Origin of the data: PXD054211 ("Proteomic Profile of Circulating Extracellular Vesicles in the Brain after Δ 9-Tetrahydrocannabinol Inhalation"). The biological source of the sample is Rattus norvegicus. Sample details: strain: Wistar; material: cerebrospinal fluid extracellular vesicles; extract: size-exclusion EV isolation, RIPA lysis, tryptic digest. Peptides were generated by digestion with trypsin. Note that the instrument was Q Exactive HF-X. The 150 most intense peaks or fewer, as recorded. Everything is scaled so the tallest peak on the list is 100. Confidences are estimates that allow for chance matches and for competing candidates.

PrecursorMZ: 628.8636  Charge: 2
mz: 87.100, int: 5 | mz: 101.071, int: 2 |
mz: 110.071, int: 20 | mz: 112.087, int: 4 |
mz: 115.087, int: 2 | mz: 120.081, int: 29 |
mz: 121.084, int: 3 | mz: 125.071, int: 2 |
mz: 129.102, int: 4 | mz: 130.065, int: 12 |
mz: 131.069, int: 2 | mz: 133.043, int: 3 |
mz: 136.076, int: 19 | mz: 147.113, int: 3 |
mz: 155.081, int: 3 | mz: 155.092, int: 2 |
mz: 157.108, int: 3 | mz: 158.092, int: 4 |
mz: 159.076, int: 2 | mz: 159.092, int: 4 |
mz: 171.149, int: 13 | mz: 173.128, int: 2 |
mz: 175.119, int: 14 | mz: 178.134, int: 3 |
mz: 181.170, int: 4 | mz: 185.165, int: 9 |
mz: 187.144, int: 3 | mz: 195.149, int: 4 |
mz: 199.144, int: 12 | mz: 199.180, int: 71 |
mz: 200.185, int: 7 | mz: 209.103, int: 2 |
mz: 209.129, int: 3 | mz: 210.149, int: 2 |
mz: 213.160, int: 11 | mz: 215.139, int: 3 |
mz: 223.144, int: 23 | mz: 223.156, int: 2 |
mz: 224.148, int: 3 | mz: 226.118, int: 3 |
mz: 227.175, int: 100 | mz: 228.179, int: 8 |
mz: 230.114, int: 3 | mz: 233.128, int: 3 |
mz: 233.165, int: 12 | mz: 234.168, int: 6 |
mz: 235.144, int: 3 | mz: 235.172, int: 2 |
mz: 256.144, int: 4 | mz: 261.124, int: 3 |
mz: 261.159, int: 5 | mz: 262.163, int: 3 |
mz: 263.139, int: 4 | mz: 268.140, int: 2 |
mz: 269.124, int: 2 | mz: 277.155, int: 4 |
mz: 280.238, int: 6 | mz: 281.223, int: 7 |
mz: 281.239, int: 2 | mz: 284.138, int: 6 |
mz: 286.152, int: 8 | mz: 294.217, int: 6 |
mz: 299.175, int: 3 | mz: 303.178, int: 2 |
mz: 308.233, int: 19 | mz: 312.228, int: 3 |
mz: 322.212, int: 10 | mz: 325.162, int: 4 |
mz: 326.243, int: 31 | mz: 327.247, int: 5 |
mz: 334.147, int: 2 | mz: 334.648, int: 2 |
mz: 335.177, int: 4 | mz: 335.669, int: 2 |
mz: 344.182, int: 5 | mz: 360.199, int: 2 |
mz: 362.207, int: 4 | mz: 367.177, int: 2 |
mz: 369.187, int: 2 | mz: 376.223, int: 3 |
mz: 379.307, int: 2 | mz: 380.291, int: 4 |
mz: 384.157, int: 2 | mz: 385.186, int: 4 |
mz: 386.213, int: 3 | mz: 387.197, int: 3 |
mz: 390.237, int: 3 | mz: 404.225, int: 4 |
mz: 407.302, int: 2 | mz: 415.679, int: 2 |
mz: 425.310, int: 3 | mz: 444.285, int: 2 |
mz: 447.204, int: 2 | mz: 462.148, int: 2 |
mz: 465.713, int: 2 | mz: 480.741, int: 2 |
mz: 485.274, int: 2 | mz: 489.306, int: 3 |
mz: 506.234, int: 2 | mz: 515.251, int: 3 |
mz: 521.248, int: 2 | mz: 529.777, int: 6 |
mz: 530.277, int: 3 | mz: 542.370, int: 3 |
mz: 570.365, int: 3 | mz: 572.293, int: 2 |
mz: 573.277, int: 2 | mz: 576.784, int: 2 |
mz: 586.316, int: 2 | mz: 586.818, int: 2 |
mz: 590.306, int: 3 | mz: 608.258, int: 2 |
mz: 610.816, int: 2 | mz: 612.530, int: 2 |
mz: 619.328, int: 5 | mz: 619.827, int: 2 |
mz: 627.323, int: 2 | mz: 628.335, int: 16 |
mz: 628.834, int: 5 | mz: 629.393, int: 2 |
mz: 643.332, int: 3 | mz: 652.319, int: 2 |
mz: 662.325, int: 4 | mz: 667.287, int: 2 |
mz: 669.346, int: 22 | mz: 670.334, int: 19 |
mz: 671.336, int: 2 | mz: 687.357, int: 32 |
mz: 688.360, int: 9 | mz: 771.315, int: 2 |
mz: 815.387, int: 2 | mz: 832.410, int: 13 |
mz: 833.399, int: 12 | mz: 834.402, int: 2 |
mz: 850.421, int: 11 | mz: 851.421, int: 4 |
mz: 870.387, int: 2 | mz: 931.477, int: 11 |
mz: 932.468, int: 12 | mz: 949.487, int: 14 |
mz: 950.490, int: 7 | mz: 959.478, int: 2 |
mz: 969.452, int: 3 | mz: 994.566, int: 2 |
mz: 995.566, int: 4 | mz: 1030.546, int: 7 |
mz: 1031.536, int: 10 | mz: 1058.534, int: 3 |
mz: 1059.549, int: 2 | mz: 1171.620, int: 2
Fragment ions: no assignments
Top hit: unknown
Precursor neutral mass: 1255.713 Da